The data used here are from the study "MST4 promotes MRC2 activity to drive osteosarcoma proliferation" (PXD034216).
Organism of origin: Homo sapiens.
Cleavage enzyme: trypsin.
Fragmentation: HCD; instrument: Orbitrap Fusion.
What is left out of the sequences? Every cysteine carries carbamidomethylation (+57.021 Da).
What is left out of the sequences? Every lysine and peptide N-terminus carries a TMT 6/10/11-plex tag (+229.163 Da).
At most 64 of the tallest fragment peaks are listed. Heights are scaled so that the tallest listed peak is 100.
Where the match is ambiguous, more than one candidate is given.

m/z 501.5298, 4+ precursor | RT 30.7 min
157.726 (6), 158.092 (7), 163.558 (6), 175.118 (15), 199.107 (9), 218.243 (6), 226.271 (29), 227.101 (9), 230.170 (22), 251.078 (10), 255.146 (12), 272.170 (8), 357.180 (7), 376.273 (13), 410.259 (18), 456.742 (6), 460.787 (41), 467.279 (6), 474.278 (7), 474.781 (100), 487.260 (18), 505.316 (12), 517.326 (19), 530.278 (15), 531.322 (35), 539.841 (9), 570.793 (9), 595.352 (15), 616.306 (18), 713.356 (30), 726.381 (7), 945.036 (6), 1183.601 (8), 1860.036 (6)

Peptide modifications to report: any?
Nope.

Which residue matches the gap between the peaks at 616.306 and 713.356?
With a residue mass of 97.053, proline (P) matches the gap of 97.050.

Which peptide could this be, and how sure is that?
KMTEIQTPENTPR (99%)

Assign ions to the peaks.
158.092 y1-NH3; 175.118 y1; 199.107 internal-TP; 227.101 internal-PE; 230.170 whole tag; 255.146 y2-NH3; 272.170 y2; 357.180 y6²⁺; 410.259 b3²⁺; 474.781 b4²⁺; 487.260 y4; 531.322 b5²⁺; 595.352 b6²⁺; 616.306 y5; 713.356 y6

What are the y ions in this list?
y1, y2, y4, y5 and y6.

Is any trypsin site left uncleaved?
n = 1; after K1.